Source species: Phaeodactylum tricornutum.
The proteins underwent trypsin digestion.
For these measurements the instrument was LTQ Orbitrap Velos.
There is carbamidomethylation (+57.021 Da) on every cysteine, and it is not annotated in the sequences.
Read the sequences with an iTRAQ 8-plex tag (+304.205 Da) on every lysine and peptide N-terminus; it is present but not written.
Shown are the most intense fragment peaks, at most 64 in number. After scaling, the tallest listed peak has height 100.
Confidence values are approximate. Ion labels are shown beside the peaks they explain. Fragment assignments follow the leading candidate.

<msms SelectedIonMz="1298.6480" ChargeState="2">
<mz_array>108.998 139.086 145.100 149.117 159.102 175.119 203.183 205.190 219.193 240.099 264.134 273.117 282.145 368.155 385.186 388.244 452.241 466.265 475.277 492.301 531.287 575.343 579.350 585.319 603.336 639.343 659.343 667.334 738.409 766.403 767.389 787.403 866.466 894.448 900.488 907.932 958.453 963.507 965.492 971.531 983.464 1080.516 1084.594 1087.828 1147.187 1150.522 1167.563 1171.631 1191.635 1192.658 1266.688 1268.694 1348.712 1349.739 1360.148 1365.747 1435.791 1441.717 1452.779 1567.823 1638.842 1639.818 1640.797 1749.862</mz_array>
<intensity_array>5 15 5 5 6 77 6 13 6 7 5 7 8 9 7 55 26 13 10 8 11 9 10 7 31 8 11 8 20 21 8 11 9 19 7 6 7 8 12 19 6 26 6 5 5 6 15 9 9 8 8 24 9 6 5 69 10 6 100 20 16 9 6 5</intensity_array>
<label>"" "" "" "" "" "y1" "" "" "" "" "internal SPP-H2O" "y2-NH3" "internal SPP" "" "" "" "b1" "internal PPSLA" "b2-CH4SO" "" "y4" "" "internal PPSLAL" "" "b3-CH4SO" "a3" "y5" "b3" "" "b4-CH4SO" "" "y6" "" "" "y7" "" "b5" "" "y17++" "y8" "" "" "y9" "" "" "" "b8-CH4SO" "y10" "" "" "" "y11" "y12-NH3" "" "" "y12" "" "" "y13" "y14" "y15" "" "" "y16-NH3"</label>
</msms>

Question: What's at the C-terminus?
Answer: Arginine, written R.

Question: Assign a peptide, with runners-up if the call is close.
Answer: M[Oxidation]SQYQADSPPSLALQQQIDR 0.99

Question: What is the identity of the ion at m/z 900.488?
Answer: For m/z 900.488, the assignment is y7: the last 7 residues (LQQQIDR), charge 1+.